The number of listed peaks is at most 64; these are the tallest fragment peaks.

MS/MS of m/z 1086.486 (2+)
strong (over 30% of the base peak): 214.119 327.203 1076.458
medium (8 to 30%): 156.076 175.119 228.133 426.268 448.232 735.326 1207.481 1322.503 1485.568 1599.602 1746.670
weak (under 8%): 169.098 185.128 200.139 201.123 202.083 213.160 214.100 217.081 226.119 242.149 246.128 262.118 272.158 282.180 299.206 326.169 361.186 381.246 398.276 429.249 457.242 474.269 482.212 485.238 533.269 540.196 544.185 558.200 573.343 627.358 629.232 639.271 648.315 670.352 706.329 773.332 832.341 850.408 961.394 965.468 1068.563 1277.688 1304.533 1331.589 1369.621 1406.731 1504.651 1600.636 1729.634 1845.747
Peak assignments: 156.076 = y1 +H, 533.269 = y4 +TYL, 735.326 = y6 +SD, 1076.458 = y9 +PED, 1207.481 = y10 +M, 1322.503 = y11 +D, 1485.568 = y12 +Y, 1599.602 = y13 +N, 1746.670 = y14 +F, 1845.747 = y15 +V, 214.119 = b2 +VN, 327.203 = b3 +I, 426.268 = b4 +V, 573.343 = b5 +F, 965.468 = b8 +NYD, 832.341 = y7-H2O, 961.394 = y8-H2O, 1304.533 = y11-H2O, 1729.634 = y14-NH3, 670.352 = b6-NH3, 299.206 = a3, 398.276 = a4, 200.139 = int(NI-CO), 213.160 = int(IV), 217.081 = int(DT), 228.133 = int(NI), 262.118 = int(FN), 361.186 = int(VFN), 474.269 = int(NIVF), 544.185 = int(PEDSD)
Match: VNIVFNYDMPEDSDTYLH
Probability correct: 0.99
Elemental formula: C97H138N22O33S
Calculated monoisotopic mass: 2170.9517 Da
Matched intensity: 74%
Bond coverage: 11 of 17
Taxon: Nematostella vectensis
Precursor neutral mass: 2170.957 Da

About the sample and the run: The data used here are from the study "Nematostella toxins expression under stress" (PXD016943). Material from Nematostella vectensis was analysed. The sample: material: whole polyps (3 females pooled); strain: North Carolina population; treatment: control (20 °C, normal conditions). Digested with trypsin. Acquired on Q Exactive with HCD.